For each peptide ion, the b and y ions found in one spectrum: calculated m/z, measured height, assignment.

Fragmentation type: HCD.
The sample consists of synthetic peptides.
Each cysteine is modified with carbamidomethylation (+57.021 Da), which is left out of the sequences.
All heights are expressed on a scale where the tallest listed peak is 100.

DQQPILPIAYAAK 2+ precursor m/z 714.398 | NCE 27
244.093 33 b_2+
289.187 2 y_3+
372.151 20 b_3+
452.250 2 y_4+
523.287 2 y_5+
528.826 6 y_10++
582.288 1 b_5+
592.856 1 y_11++
695.372 2 b_6+
733.424 30 y_7+
846.508 10 y_8+
959.592 5 y_9+
1056.645 100 y_10+
1184.704 5 y_11+

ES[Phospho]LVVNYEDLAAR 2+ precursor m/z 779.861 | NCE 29
175.119 6 y_1+
246.156 5 y_2+
297.048 3 b_2+
317.193 7 y_3+
410.132 5 b_3+
430.277 9 y_4+
509.201 11 b_4+
525.764 3 y_9++
545.304 11 y_5+
575.299 2 y_10++
608.269 2 b_5+
674.347 21 y_6+
837.410 37 y_7+
951.453 99 y_8+
1050.521 100 y_9+
1149.590 19 y_10+
1262.674 3 y_11+

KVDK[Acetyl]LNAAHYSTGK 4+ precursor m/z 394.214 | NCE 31
147.113 38 y_1+
204.134 35 y_2+
228.171 11 b_2+
257.155 5 b_4++
305.182 25 y_3+
343.198 30 b_3+
346.672 73 y_6++
382.190 30 y_7++
392.214 48 y_4+
417.709 34 y_8++
474.730 24 y_9++
513.303 100 b_4+
555.277 75 y_5+
626.387 12 b_5+
692.336 47 y_6+
763.373 28 y_7+
834.410 7 y_8+

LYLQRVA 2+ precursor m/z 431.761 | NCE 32
277.155 11 b_2+
293.687 2 y_5++
345.224 6 y_3+
473.283 28 y_4+
586.367 100 y_5+
674.398 1 b_5+
749.430 40 y_6+

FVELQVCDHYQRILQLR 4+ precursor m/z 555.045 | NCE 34
175.119 12 y_1+
247.144 26 b_2+
288.203 2 y_2+
376.187 7 b_3+
399.769 3 y_6++
409.575 3 y_9+++
416.262 3 y_3+
447.918 2 y_10+++
463.798 8 y_7++
501.261 11 y_11+++
529.346 3 y_4+
534.284 10 y_12+++
545.330 18 y_8++
576.970 6 y_13+++
613.859 78 y_9++
614.665 11 y_14+++
642.430 3 y_5+
657.679 5 y_15+++
671.373 26 y_10++
751.388 90 y_11++
800.922 100 y_12++
864.952 48 y_13++
921.494 12 y_14++
986.015 3 y_15++

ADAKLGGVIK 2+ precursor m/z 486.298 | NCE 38
147.113 98 y_1+
187.071 40 b_2+
258.108 6 b_3+
260.197 54 y_2+
357.747 11 y_7++
359.265 4 y_3+
386.203 5 b_4+
393.266 10 y_8++
413.245 3 b_9++
416.287 9 y_4+
450.779 6 y_9++
473.308 63 y_5+
499.287 19 b_5+
556.309 5 b_6+
586.392 100 y_6+
613.330 21 b_7+
712.399 22 b_8+
714.487 25 y_7+
785.524 14 y_8+
900.551 5 y_9+

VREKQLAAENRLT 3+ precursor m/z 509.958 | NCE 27
321.190 18 b_5++
377.732 41 b_6++
413.251 41 b_7++
448.769 12 b_8++
503.294 24 y_4+
513.314 29 b_4+
632.336 41 y_5+
641.373 18 b_5+
703.373 100 y_6+
774.410 65 y_7+
887.495 18 y_8+

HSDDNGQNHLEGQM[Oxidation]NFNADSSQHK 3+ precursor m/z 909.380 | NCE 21
225.098 50 b_2+
284.172 25 y_2+
455.152 50 b_4+
559.734 25 b_10++
586.294 75 y_5+
624.255 50 b_11++
740.318 25 y_13++
920.869 25 b_16++
1070.922 100 b_19++
1136.493 50 y_20++
1194.007 25 y_21++
1251.520 25 y_22++
1295.036 25 y_23++